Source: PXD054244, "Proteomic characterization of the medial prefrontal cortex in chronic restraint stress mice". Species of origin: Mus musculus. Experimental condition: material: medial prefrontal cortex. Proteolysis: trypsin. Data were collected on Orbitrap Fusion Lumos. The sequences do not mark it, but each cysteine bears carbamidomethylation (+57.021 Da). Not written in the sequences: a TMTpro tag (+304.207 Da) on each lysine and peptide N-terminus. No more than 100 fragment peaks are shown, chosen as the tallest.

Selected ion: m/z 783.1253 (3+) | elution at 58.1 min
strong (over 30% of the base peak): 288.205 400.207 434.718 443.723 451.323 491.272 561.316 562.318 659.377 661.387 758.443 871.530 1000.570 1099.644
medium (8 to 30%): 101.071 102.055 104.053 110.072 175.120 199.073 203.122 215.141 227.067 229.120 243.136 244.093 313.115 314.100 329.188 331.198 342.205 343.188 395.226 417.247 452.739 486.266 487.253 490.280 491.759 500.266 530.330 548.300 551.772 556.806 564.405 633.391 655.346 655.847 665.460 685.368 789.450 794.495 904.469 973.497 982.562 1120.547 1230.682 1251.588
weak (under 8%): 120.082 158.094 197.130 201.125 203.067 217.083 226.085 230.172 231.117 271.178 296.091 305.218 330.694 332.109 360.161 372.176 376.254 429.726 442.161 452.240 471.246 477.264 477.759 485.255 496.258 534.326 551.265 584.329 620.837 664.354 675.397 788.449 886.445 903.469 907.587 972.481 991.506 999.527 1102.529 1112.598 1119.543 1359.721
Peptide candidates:
1) NEHNSILQSLLETLK 0.99
Matched intensity: 27%; Cleavages seen: 13 of 14; Precursor neutral mass: 2346.354 Da; Order not fixed by the main ion series: N1-E2
Peak assignments: immonium Q 101.071; immonium E 102.055; immonium H 110.072; tag ion 305.218; b3 2+ 343.188; b4 2+ 400.207; b5-H2O 2+ 434.718; b5 2+ 443.723; y1 451.323; b6-NH3 2+ 491.759; b6 2+ 500.266; b2 548.300; b7 2+ 556.806; y2 564.405; b8 2+ 620.837; b9-H2O 2+ 655.346; b9-NH3 2+ 655.847; b9 2+ 664.354; y3 665.460; b3 685.368; y4 794.495; b5 886.445; y5 907.587; b6 999.527; b7 1112.598
Likely also present: ADAVQDSEMVELVELEIR, 3+, precursor 784.08. Ions: y1 175.120; y2 288.205; y3 417.247; y4 530.330; b3 562.318; y5 659.377; b4 661.387; y6 758.443; b5 789.450; y7 871.530; b6 904.469; b7 991.506; y8 1000.570; y9 1099.644; b8 1120.547; y10 1230.682; b9 1251.588; y11 1359.721